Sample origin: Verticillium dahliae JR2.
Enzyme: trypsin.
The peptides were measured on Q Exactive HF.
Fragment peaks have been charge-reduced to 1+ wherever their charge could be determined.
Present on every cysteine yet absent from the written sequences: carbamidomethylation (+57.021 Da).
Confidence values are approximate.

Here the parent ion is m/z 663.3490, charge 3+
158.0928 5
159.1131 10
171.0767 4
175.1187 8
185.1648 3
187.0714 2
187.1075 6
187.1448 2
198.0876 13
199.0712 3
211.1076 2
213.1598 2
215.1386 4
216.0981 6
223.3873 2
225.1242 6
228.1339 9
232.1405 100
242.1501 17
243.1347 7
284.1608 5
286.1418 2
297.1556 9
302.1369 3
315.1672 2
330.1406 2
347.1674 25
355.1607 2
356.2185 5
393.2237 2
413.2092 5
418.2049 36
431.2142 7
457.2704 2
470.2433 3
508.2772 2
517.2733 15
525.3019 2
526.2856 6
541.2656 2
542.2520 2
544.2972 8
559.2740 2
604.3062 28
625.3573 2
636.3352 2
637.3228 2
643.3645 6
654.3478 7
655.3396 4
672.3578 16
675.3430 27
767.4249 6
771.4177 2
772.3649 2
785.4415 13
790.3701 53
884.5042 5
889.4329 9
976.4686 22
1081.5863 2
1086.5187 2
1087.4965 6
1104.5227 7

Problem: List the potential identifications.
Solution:
* IQSTLELVQSVDASVAN[Deamidated]GR (confidence 0.98)

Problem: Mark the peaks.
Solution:
y1-NH3	158.09
int SV-CO	159.11
y1	175.12
int LV-CO	185.16
int DA	187.07
int SV	187.11
int TL-CO	187.14
int QS-H2O	198.09
int LV	213.16
int TL	215.14
int QS	216.10
b2-NH3	225.12
int VQ	228.13
y2	232.14
b2	242.15
int LE	243.13
int VDA	286.14
int VQS-H2O	297.16
int SVD	302.14
int VQS	315.17
y3-NH3	330.14
y3	347.17
int LEL	356.22
y4	418.20
int STLE	431.21
y5	517.27
b5-H2O	525.30
b5-NH3	526.29
y6	604.31
b6-H2O	654.35
b6	672.36
y7	675.34
b7-H2O	767.42
y8-H2O	772.36
b7	785.44
y8	790.37
b8	884.50
y9	889.43
y10	976.47
b10-H2O	1081.59
y11-H2O	1086.52
y11-NH3	1087.50
y11	1104.52

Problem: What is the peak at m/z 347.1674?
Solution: It is y3 at m/z 347.1674: the last 3 residues (NGR), charge 1+.

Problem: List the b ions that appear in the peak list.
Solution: b2, b6, b7 and b8.